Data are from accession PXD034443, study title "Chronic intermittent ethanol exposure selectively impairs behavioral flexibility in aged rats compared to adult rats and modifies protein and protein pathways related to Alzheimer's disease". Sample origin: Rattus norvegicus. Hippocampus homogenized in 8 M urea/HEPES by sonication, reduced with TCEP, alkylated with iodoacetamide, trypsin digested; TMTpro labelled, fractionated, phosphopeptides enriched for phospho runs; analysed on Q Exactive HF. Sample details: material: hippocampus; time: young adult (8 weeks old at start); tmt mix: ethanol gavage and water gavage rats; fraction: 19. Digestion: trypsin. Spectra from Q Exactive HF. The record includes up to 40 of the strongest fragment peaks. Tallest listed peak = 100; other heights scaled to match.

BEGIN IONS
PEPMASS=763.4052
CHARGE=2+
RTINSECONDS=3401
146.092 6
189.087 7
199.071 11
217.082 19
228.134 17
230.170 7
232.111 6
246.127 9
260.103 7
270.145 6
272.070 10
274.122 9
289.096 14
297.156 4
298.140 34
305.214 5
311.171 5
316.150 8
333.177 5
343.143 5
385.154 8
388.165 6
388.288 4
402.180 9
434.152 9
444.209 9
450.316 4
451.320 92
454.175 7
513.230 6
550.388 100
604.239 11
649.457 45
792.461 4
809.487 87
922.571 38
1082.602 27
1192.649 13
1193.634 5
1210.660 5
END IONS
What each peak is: 451.320 is y1+, 550.388 is y2+, 649.457 is y3+, 809.487 is y4+, 922.571 is y5+, 1082.602 is y6+, 1210.660 is y7+, 217.082 is b2+, 316.150 is b3+, 444.209 is b4+, 604.239 is b5+, 792.461 is y4-NH3+, 1193.634 is y7-NH3+, 199.071 is b2-H2O+, 298.140 is b3-H2O+, 189.087 is a2+, 228.134 is internal-VQ, 246.127 is internal-C(+57.02)L-CO, 274.122 is internal-C(+57.02)L, 289.096 is internal-QC(+57.02), 388.165 is internal-VQC(+57.02), 402.180 is internal-QC(+57.02)L, 434.152 is internal-C(+57.02)LC(+57.02), 305.214 is cleaved tag
Peptide call: DTVQC(+57.02)LC(+57.02)VVK(+304.21), 0.99
Modifications: carbamidomethylation on C5, carbamidomethylation on C7 and a TMTpro tag on K10
Formula: C58[13C]7H113N15[15N]2O20S2
Calculated monoisotopic mass: 1524.7965 Da
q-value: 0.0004
Precursor neutral mass: 1524.796 Da
Order not shown by the fragments: D1-T2